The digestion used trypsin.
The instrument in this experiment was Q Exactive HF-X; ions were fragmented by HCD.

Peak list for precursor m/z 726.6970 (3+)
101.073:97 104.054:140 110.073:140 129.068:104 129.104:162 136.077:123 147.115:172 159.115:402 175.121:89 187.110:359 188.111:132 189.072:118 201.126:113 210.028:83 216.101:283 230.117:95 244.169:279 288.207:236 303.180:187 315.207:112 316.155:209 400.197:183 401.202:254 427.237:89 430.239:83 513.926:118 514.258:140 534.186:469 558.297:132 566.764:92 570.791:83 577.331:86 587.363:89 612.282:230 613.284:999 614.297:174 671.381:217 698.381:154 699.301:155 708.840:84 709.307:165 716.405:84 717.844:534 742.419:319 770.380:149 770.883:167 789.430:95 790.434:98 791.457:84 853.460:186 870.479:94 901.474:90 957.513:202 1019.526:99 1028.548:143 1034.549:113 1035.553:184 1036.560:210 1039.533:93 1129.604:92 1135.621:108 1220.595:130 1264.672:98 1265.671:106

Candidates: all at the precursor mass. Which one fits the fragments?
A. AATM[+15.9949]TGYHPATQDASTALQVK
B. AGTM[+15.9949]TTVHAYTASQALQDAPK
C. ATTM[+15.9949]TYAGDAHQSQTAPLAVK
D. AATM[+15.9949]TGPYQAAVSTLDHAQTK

Selected: B, AGTM[+15.9949]TTVHAYTASQALQDAPK.

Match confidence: 99%
Assignments: 147.115 [y(1) +K] | 244.169 [y(2) +P] | 315.207 [y(3) +A] | 430.239 [y(4) +D] | 558.297 [y(5) +Q] | 671.381 [y(6) +L] | 742.419 [y(7) +A] | 870.479 [y(8) +Q] | 957.513 [y(9) +S] | 1028.548 [y(10) +A] | 1129.604 [y(11) +T] | 901.474 [y(17)^2] | 129.068 [b(2) +AG] | 230.117 [b(3) +T] | 129.104 [y(1)-18] | 853.460 [y(8)-17] | 566.764 [b(11)-18^2] | 101.073 [a(2)] | 104.054 [Imm-M] | 110.073 [Imm-H] | 136.077 [Imm-Y]